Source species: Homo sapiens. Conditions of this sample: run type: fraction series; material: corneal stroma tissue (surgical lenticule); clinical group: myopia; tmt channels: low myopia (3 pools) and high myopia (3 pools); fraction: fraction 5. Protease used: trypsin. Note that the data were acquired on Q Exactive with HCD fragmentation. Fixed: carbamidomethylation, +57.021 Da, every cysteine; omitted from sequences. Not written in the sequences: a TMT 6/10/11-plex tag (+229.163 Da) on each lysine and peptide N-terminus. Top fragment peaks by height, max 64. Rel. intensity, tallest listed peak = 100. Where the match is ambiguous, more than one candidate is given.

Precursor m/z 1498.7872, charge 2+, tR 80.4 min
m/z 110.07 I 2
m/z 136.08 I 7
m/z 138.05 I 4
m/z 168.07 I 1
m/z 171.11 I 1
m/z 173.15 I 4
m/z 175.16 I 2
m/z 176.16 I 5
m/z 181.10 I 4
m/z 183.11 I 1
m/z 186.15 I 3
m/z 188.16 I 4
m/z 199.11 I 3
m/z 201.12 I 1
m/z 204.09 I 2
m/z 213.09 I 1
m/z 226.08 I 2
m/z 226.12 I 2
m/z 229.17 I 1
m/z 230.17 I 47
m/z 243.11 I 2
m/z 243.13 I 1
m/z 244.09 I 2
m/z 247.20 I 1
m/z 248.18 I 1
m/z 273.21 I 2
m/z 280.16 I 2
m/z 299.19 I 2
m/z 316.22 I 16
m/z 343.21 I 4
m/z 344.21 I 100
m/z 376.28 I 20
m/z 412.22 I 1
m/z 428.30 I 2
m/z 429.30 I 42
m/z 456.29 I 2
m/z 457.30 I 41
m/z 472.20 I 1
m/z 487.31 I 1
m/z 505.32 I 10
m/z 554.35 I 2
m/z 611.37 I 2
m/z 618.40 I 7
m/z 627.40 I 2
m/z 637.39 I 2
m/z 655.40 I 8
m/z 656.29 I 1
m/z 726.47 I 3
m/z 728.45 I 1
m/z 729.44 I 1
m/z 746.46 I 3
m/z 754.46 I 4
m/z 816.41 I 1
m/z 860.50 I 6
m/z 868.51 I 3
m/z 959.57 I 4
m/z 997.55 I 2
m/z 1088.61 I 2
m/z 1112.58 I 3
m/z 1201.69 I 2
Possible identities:
  NIPTVNEN[Deamidated]LENYYLEVNQLEK via the M+1 peak, strong
Molecular formula: C128[13C]8H213N29[15N]2O44
Calculated monoisotopic mass: 2994.5592 Da
Intensity explained: 88%
Bond coverage: 16 of 20
Protein's organism: Homo sapiens
Neutral mass: 2995.560 Da (M+1 peak)
Stretches of unproven order: L9-Y13
Marked peaks:
mz,ion
376.28,y1
505.32,y2
618.40,y3
746.46,y4
860.50,y5
959.57,y6
1088.61,y7
1201.69,y8
344.21,b1
457.30,b2
554.35,b3
655.40,b4
754.46,b5
868.51,b6
997.55,b7
1112.58,b8
487.31,y2-H2O
728.45,y4-H2O
729.44,y4-NH3
637.39,b4-H2O
316.22,a1
429.30,a2
627.40,a4
726.47,a5
171.11,internal PT-CO
181.10,internal PT-H2O
183.11,internal TV-H2O
199.11,internal PT
201.12,internal TV
226.08,internal NE-H2O
243.11,internal NQ
243.13,internal LE
244.09,internal NE
412.22,internal PTVN
472.20,internal NEN[Deamidated]L
656.29,internal PTVNEN[Deamidated]
136.08,imm Y
230.17,tag ion